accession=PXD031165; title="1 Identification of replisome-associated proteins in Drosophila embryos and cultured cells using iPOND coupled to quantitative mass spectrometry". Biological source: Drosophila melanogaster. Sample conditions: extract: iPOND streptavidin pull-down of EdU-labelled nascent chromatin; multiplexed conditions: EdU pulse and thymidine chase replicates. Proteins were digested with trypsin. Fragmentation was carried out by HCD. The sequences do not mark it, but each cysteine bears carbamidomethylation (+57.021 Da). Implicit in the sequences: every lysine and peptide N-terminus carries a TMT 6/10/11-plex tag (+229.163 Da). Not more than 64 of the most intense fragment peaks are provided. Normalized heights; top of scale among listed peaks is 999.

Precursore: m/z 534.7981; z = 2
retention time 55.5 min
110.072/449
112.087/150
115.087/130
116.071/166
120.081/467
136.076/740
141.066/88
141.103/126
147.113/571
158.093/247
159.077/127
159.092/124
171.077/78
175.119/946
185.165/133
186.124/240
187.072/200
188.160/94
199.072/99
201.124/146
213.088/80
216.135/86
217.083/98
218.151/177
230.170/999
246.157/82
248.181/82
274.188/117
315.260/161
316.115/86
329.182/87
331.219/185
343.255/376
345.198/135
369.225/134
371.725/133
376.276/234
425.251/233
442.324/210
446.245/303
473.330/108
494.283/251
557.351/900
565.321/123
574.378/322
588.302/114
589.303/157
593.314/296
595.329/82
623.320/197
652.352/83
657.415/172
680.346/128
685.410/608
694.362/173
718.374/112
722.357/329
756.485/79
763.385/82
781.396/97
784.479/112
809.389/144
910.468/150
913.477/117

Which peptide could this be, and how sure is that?
1. SEFSTLR: 0.95

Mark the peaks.
mz,ion
112.087,immonium R-NH3
120.081,immonium F
158.093,y1-NH3+
175.119,y1+
230.170,intact tag
446.245,b2+
565.321,a3+
593.314,b3+
652.352,a4+
680.346,b4+
763.385,b5-H2O+
781.396,b5+

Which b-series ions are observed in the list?
b2, b3, b4 and b5.

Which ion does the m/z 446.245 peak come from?
The identity of the m/z 446.245 peak is b2+: the first 2 residues (SE), charge 1+.

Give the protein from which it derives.
RE32163p (Snx1, Q8MS29), residues 109 to 115 (shared; other genes: 1).

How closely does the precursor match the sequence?
Theory gives m/z 534.7980; the error is then +0.2 ppm.